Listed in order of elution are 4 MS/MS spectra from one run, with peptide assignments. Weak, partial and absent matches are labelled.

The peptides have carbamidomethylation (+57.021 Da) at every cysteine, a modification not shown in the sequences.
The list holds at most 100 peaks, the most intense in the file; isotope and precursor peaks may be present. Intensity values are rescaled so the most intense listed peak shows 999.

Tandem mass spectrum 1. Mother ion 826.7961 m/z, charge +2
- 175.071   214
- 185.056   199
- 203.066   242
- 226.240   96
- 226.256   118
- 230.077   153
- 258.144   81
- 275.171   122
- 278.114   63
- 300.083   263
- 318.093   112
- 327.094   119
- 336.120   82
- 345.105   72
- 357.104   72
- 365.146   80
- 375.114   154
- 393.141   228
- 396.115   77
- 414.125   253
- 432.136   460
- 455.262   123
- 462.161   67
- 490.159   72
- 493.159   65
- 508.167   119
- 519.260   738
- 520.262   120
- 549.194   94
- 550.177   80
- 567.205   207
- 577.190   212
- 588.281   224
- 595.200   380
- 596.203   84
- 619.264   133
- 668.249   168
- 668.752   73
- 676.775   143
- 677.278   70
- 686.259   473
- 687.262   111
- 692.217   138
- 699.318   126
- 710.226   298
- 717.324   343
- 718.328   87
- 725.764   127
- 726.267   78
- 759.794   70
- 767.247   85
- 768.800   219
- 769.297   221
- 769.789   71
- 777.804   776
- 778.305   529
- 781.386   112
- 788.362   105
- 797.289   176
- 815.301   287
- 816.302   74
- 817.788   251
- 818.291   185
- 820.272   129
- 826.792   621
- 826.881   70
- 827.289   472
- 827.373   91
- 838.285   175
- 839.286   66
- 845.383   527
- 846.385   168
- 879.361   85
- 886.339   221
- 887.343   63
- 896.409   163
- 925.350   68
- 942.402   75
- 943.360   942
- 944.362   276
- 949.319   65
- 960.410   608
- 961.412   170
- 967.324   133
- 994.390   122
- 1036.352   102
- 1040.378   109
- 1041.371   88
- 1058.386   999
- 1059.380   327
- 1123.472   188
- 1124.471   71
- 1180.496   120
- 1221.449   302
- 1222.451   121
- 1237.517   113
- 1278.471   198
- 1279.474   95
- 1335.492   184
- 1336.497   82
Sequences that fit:
  DSDGGYDGAES(+79.97)PM(+15.99)QK - 99%
Modified residues: phosphorylation on S11 and oxidation on M13 | Monoisotopic mass: 1651.5709 Da | Error: +4.1 ppm | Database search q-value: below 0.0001
Fragment ions:
  175.071 a2
  185.056 b2-H2O
  203.066 b2
  230.077 int. DGG
  258.144 y2-NH3
  275.171 y2
  278.114 int. GGY
  300.083 b3-H2O
  318.093 b3
  336.120 int. GYD
  357.104 b4-H2O
  375.114 b4
  393.141 int. DGGY
  414.125 b5-H2O
  432.136 b5
  455.262 y4-CH4SO
  519.260 y4
  520.262 y4 M+1
  567.205 a6
  577.190 b6-H2O
  588.281 y5-H3PO4
  595.200 b6
  596.203 b6 M+1
  619.264 y12-H3PO4^2+
  668.249 y12^2+
  668.752 y12^2+ M+1
  676.775 y13-H3PO4^2+
  677.278 y13-H3PO4^2+ M+1
  686.259 y5
  687.262 y5 M+1
  692.217 b7-H2O
  710.226 b7
  717.324 y6-H3PO4
  718.328 y6-H3PO4 M+1
  725.764 y13^2+
  726.267 y13^2+ M+1
  767.247 b8
  777.804 precursor-H3PO4^2+
  778.305 precursor-H3PO4^2+ M+1
  788.362 y7-H3PO4
  797.289 y6-H2O
  815.301 y6
  816.302 y6 M+1
  817.788 precursor-H2O^2+
  818.291 precursor-H2O^2+ M+1
  820.272 b9-H2O
  826.792 precursor^2+
  827.289 precursor^2+ M+1
  838.285 b9
  839.286 b9 M+1
  845.383 y8-H3PO4
  846.385 y8-H3PO4 M+1
  879.361 y8-CH4SO
  886.339 y7
  887.343 y7 M+1
  925.350 y8-H2O
  943.360 y8
  944.362 y8 M+1
  949.319 b10-H2O
  960.410 y9-H3PO4
  961.412 y9-H3PO4 M+1
  967.324 b10
  994.390 y9-CH4SO
  1036.352 b11-H3PO4
  1040.378 y9-H2O
  1058.386 y9
  1059.380 y9 M+1
  1123.472 y10-H3PO4
  1124.471 y10-H3PO4 M+1
  1180.496 y11-H3PO4
  1221.449 y10
  1222.451 y10 M+1
  1237.517 y12-H3PO4
  1278.471 y11
  1279.474 y11 M+1
  1335.492 y12
  1336.497 y12 M+1

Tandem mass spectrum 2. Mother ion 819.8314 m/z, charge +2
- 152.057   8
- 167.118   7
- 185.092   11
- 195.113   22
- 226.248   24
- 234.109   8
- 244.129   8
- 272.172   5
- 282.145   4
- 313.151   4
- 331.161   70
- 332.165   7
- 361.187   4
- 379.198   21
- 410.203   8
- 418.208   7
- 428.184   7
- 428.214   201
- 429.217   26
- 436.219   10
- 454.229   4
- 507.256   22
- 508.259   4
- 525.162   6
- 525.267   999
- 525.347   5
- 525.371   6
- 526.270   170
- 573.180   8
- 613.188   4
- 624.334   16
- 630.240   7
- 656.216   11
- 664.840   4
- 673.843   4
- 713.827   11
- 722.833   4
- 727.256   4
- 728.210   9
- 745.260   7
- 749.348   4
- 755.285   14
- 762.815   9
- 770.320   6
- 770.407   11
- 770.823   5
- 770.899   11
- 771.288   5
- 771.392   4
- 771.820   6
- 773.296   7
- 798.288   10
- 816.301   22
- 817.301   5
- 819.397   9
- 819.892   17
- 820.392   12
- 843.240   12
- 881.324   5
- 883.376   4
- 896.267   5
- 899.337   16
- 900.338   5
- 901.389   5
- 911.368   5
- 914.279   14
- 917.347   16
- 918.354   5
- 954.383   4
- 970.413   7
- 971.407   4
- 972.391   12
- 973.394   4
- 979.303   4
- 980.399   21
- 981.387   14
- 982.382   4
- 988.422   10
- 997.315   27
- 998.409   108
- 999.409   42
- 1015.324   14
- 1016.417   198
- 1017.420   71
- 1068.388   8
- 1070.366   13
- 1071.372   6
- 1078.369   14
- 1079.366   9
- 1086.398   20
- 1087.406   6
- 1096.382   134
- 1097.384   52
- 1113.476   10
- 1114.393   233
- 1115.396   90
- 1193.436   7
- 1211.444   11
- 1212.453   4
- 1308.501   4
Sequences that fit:
  DKSDS(+79.97)DDATVPPPSGA - 50%
  DKS(+79.97)DSDDATVPPPSGA - 40%
Fragment ions, taking the likeliest candidate:
  167.118 int. PP-CO
  185.092 int. PS
  195.113 int. PP
  234.109 y3
  244.129 b2
  282.145 int. PPS
  313.151 b3-H2O
  331.161 b3
  332.165 b3 M+1
  379.198 int. PPPS
  410.203 y5-H2O
  428.214 y5
  429.217 y5 M+1
  436.219 int. PPPSG
  507.256 y6-H2O
  508.259 y6-H2O M+1
  525.267 y6
  526.270 y6 M+1
  613.188 b5
  624.334 y7
  630.240 b6-H3PO4
  728.210 b6
  745.260 b7-H3PO4
  816.301 b8-H3PO4
  817.301 b8-H3PO4 M+1
  843.240 b7
  896.267 b8-H2O
  914.279 b8
  917.347 b9-H3PO4
  918.354 b9-H3PO4 M+1
  997.315 b9-H2O
  1015.324 b9
  1016.417 b10-H3PO4
  1017.420 b10-H3PO4 M+1
  1086.398 a10
  1087.406 a10 M+1
  1096.382 b10-H2O
  1097.384 b10-H2O M+1
  1113.476 b11-H3PO4
  1114.393 b10
  1115.396 b10 M+1
  1193.436 b11-H2O
  1211.444 b11
  1212.453 b11 M+1
  1308.501 b12

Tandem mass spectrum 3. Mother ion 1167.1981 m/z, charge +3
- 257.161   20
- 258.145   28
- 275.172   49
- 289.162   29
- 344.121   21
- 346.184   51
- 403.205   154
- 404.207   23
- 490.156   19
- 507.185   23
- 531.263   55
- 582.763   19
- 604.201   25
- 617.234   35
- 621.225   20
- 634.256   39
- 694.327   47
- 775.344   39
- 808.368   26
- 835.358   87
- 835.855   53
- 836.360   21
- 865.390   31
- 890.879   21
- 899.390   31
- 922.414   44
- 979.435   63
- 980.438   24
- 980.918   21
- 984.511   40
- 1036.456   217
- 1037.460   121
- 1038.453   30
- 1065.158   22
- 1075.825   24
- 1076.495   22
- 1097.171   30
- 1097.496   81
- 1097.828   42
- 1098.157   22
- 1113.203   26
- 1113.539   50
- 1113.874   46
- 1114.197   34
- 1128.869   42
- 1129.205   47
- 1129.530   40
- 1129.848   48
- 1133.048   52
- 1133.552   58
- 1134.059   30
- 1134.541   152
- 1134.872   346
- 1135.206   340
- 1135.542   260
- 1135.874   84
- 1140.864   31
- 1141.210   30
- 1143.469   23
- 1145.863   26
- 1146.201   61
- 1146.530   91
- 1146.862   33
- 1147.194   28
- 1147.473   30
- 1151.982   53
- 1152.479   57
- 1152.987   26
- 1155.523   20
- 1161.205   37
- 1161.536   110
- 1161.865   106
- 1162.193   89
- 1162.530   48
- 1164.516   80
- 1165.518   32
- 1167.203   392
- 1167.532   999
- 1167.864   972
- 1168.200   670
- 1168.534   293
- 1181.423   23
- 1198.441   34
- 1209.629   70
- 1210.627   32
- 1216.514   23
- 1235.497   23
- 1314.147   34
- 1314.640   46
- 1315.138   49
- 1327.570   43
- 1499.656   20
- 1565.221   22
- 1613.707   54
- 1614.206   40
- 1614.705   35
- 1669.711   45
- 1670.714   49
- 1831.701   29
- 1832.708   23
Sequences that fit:
  LPFGGSM(+15.99)S(+79.97)PHQPQQHQYHHPQPQQQIDQK - 60%
  LPFGGS(+79.97)M(+15.99)SPHQPQQHQYHHPQPQQQIDQK - 25%
Fragment ions, taking the likeliest candidate:
  257.161 y2-H2O
  258.145 y2-NH3
  275.172 y2
  775.344 b8-H3PO4
  984.511 y8
  1133.048 y18^2+
  1133.552 y18^2+ M+1
  1134.059 y18^2+ M+2
  1134.541 precursor-H3PO4^3+
  1134.872 precursor-H3PO4^3+ M+1
  1135.206 precursor-H3PO4^3+ M+2
  1135.542 precursor-H3PO4^3+ M+3
  1145.863 precursor-CH4SO^3+
  1146.201 precursor-CH4SO^3+ M+1
  1146.530 precursor-CH4SO^3+ M+2
  1146.862 precursor-CH4SO^3+ M+3
  1161.205 precursor-H2O^3+
  1161.536 precursor-NH3^3+
  1161.865 precursor-NH3^3+ M+1
  1162.193 precursor-NH3^3+ M+2
  1162.530 precursor-NH3^3+ M+3
  1167.203 precursor^3+
  1167.532 precursor^3+ M+1
  1167.864 precursor^3+ M+2
  1168.200 precursor^3+ M+3
  1209.629 y10
  1210.627 y10 M+1
  1235.497 b11
  1314.147 y21^2+
  1314.640 y21^2+ M+1
  1315.138 y21^2+ M+2

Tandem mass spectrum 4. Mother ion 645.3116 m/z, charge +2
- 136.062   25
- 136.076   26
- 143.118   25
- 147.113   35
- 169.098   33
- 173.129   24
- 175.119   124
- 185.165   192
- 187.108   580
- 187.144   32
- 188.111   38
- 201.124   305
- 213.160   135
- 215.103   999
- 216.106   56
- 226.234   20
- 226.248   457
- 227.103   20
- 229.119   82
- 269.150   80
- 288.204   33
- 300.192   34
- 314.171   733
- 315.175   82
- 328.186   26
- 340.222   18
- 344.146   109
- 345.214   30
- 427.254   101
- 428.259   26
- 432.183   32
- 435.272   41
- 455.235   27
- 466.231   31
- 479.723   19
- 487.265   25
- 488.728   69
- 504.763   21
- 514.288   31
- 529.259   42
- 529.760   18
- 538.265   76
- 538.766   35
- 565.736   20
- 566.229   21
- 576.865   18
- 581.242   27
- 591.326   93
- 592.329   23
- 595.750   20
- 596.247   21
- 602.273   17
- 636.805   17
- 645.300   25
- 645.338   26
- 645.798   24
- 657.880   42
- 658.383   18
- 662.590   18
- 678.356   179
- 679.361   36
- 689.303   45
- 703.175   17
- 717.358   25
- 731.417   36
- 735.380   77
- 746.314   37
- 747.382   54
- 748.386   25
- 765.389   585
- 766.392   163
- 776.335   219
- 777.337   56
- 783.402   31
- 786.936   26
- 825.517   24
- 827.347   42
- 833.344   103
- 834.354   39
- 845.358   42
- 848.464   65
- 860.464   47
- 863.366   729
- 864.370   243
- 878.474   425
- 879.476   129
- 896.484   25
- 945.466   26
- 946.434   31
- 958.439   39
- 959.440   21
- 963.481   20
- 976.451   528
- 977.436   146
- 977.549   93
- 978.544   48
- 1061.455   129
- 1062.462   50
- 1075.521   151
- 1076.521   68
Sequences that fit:
  DVVLSSSS(+79.97)FLR - 80%
  DVVLSSS(+79.97)SFLR - 15%
Fragment ions, taking the likeliest candidate:
  173.129 int. LS-CO
  175.119 y1
  185.165 int. VL-CO
  187.108 a2
  188.111 a2 M+1
  201.124 int. LS
  213.160 int. VL
  215.103 b2
  216.106 b2 M+1
  288.204 y2
  300.192 int. VLS
  314.171 b3
  315.175 b3 M+1
  427.254 b4
  428.259 b4 M+1
  432.183 y7^2+
  435.272 y3
  479.723 y8-H2O^2+
  488.728 y8^2+
  514.288 b5
  529.259 y9-H2O^2+
  529.760 y9-H2O^2+ M+1
  538.265 y9^2+
  538.766 y9^2+ M+1
  591.326 y5-H3PO4
  592.329 y5-H3PO4 M+1
  602.273 y4
  678.356 y6-H3PO4
  679.361 y6-H3PO4 M+1
  689.303 y5
  765.389 y7-H3PO4
  766.392 y7-H3PO4 M+1
  776.335 y6
  777.337 y6 M+1
  845.358 y7-H2O
  863.366 y7
  864.370 y7 M+1
  878.474 y8-H3PO4
  879.476 y8-H3PO4 M+1
  958.439 y8-H2O
  959.440 y8-H2O M+1
  976.451 y8
  977.549 y9-H3PO4
  978.544 y9-H3PO4 M+1
  1075.521 y9
  1076.521 y9 M+1

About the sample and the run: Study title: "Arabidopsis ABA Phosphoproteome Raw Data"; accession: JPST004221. Species: Arabidopsis thaliana. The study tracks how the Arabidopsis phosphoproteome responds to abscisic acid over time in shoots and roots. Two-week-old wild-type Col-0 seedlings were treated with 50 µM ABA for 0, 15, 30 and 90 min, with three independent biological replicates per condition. Phosphopeptides enriched by HAMMOC (hydroxy acid-modified metal oxide chromatography); label-free quantification by data-dependent acquisition on a Q Exactive. Conditions of this sample: strain: Col-0; genotype: wild type; material: shoot; treatment: abscisic acid (ABA); dose: 50 µM; time: 90 min; extract: phosphopeptide enrichment (HAMMOC). Cleaved with trypsin. Acquired on Q Exactive with HCD.